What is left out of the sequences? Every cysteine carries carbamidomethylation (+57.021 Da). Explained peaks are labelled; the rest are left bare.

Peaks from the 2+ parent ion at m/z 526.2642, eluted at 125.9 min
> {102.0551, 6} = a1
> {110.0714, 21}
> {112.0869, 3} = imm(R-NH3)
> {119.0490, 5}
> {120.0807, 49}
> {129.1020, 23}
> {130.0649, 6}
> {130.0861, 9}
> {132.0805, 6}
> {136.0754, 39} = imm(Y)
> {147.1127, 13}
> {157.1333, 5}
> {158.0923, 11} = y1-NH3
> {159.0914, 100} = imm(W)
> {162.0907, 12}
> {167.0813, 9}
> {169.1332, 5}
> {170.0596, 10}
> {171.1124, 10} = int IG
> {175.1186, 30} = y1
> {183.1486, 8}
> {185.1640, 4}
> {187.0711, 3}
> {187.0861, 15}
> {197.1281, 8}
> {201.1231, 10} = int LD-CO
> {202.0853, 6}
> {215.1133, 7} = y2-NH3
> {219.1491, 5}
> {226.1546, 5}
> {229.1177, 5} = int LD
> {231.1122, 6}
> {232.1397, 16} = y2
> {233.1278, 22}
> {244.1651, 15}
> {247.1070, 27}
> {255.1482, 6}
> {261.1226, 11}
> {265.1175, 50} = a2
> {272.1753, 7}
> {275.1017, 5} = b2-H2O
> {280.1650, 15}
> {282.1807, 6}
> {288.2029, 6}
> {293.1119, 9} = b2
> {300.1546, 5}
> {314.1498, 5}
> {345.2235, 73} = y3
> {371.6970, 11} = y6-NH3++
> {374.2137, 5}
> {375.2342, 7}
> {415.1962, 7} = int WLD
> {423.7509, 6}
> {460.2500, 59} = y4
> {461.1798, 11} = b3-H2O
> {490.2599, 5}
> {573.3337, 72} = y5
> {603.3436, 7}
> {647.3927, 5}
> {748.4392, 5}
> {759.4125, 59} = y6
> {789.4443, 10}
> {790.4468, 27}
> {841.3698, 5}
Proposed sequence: EYWLDIGR - 99%
Elemental formula: C49H70N12O14
Precursor error: +0.4 ppm
Precursor neutral mass: 1050.514 Da
Order taken from the database: E1-Y2

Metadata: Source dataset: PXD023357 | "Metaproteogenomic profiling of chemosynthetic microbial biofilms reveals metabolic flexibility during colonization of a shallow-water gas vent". Recorded for this sample: organism: microbial mat metagenome (Epsilon- and Gammaproteobacteria); material: filamentous microbial biofilm; setting: shallow-water marine gas vent, about 3 m depth; extract: total protein, Laemmli buffer and urea, in-gel trypsin digest; method: label-free nanoLC-MS/MS, C18, Q Exactive HF, data-dependent acquisition. The protein sample was treated with trypsin for digestion.